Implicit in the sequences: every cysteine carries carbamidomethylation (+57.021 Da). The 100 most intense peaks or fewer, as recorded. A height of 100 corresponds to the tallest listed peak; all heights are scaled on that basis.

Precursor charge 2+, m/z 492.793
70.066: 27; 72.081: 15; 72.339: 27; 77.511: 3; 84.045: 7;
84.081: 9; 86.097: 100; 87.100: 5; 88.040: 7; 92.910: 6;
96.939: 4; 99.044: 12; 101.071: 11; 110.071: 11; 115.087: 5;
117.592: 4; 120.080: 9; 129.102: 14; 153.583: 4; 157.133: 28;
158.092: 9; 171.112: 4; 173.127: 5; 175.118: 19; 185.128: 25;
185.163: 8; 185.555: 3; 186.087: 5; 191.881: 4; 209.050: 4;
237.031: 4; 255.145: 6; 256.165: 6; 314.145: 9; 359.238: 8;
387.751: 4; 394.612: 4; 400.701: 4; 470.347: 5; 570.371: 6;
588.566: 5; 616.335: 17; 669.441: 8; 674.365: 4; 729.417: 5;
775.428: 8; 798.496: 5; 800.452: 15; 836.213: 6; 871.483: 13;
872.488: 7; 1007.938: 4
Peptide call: IAAIQEALR
Certainty: confident
Formula: C43H77N13O13
Calculated mass: 983.5764 Da
Cleavages seen: 6 of 8
Protein match: Peptidase M24 (NITMOv2_0188, A0A0K2G6Q5)
Position in protein: 13-21
Observed mass: 983.571 Da
Residues the ladder does not order: Q5-E6, A7-L8
Ion assignments:
L/I immonium 86.10
a2 157.13
b2 185.13
y1 175.12
y5 616.34
y7 800.45
y8 871.48
Q immonium 101.07
y1-NH3 158.09
y3 359.24
y8+i 872.49
E-H2O immonium 84.05
b3 256.17
y6 729.42
L/I immonium+i 87.10

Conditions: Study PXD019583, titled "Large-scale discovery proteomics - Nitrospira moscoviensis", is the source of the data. Source organism: Nitrospira moscoviensis. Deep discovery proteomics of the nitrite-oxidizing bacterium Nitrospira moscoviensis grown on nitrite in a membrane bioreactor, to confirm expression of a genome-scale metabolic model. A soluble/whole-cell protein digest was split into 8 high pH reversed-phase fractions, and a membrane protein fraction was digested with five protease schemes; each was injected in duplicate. Experimental condition: run type: fraction series; strain: M-1; genome: NZ_CP011801.1; material: cells; medium: NOB mineral salts medium with nitrite; setting: membrane bioreactor, steady state; extract: soluble protein fraction, high pH reversed-phase fractionated; fraction: high pH fraction 5. Digestion: trypsin. What were the spectra measured on? Q Exactive.